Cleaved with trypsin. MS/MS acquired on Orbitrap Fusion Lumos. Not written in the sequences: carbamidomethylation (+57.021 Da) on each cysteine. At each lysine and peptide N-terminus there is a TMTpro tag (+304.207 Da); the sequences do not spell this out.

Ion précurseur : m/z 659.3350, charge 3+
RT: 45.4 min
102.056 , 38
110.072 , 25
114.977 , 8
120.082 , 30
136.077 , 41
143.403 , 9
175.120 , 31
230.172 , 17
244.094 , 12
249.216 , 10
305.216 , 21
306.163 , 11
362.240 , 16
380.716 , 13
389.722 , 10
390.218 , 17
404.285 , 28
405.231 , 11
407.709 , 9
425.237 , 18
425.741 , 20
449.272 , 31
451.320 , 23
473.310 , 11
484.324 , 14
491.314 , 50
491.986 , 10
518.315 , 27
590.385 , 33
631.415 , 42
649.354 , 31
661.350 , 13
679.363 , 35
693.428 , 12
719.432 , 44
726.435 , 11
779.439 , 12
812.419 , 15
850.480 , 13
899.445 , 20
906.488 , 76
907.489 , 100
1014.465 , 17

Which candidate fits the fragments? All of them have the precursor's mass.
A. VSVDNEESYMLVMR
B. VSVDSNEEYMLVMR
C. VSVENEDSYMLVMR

Answer: C
The b and y ion matches total 10 for A, 10 for B and 12 for C.

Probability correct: 0.99
Interpreted peaks: 102.06 -> imm. E; 136.08 -> imm. Y; 175.12 -> y1; 305.22 -> cleaved tag; 306.16 -> y2; 404.29 -> b1; 405.23 -> y3; 473.31 -> b2-H2O; 491.31 -> b2; 518.32 -> y4; 590.39 -> b3; 649.35 -> y5; 719.43 -> b4; 812.42 -> y6; 899.45 -> y7; 1014.47 -> y8